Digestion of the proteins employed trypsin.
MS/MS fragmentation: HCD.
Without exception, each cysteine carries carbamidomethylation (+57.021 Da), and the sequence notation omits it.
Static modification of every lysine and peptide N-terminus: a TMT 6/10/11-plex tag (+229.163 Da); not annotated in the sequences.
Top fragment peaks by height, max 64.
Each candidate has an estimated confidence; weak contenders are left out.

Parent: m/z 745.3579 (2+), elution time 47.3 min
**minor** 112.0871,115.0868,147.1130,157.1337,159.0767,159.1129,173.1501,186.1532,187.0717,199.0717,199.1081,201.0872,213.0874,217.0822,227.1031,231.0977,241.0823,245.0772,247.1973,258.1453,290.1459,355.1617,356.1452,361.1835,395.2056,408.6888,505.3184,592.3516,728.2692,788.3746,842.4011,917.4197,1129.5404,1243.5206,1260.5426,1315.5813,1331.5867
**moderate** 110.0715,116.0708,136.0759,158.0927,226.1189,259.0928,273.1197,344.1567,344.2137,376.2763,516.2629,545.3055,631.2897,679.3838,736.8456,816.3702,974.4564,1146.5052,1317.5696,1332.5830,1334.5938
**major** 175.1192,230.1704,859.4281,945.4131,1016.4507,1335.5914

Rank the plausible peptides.
NGDDNAEAIADR, 0.99

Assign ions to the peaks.
ion	m/z
y1	175.1192
tag ion	230.1704
b7	945.4131
y8	859.4281
b8	1016.4507
b4	631.2897
b6	816.3702
y9	974.4564
y5	545.3055
b3	516.2629
y1-NH3	158.0927
b1	344.2137
y11	1146.5052
y3-NH3	344.1567
parent-NH3++	736.8456
y2-NH3	273.1197
immonium R-NH3	112.0871
a6	788.3746
a7	917.4197
y8-NH3	842.4011
int(AD-CO)	159.0767
int(AE)	201.0872
b9	1129.5404
y3	361.1835
int(AD)	187.0717
y2	290.1459

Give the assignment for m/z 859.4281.
The peak at m/z 859.4281 is the ion y8, which here means the last 8 residues (NAEAIADR), charge 1+.

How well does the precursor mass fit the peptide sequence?
The expected m/z is 745.3577, making the error +0.3 ppm.